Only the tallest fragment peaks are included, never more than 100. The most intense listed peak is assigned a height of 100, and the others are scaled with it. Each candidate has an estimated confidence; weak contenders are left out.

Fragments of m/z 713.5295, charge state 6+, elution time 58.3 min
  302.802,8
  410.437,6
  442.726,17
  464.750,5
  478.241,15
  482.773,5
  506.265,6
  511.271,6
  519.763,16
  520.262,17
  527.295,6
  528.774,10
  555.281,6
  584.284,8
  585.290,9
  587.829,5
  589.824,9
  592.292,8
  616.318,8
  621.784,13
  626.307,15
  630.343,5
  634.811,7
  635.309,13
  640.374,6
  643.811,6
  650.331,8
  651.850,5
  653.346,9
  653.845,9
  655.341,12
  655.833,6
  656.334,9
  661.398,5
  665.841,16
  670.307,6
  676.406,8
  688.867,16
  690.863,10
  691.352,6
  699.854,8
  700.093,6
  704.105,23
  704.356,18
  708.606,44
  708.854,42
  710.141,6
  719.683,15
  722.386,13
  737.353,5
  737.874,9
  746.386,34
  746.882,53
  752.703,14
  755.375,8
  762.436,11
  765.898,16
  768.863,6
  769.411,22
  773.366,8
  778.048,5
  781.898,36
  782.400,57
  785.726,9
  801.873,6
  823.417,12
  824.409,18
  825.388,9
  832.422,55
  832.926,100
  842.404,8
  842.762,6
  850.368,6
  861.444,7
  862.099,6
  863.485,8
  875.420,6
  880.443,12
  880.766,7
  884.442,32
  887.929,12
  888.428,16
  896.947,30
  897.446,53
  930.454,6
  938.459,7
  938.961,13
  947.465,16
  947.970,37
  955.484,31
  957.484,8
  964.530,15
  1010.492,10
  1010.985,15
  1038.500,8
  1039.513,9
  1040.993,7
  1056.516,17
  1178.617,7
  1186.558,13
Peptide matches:
- TFRTERPVNSAALSPNYDHVVLGGGQEAMDVTTTSTRIGK (99%)
Mods: none; Calculated monoisotopic mass: 4275.1342 Da; Error: -0.2 ppm; Explained intensity: 22%; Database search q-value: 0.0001; Residues whose order the peaks leave open: T1-T4, R6-A12, P15-D18, D30-V31, S35-K40
Labelled peaks: y9 2+ (482.77) | b4 (506.27) | y11 2+ (589.82) | b5 (635.31) | y12 2+ (655.34) | y6 (661.40) | b12 2+ (665.84) | y13 2+ (690.86) | b19 3+ (719.68) | b13 2+ (722.39) | y14-H2O 2+ (746.39) | y14-H2O 2+ isotope (746.88) | b20 3+ (752.70) | y14 2+ (755.38) | y7 (762.44) | b14 2+ (765.90) | b21 3+ (785.73) | b22 3+ (823.42) | b24 3+ (861.44) | y8 (863.49) | b25 3+ (880.44) | y9 (964.53) | b18 2+ (1010.49) | y11 (1178.62)

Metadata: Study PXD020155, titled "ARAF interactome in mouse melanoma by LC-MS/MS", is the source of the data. The sample was sourced from Mus musculus. The sample: strain: NRAS-mutated mouse melanoma cells; material: cultured melanoma cells; medium: HAM F-12 with 10% fetal bovine serum; extract: anti-ARAF immunoprecipitation, on-bead tryptic digest. Proteolysis was carried out with trypsin. The peptide ions were fragmented by HCD; the mass spectrometer was Q Exactive HF-X.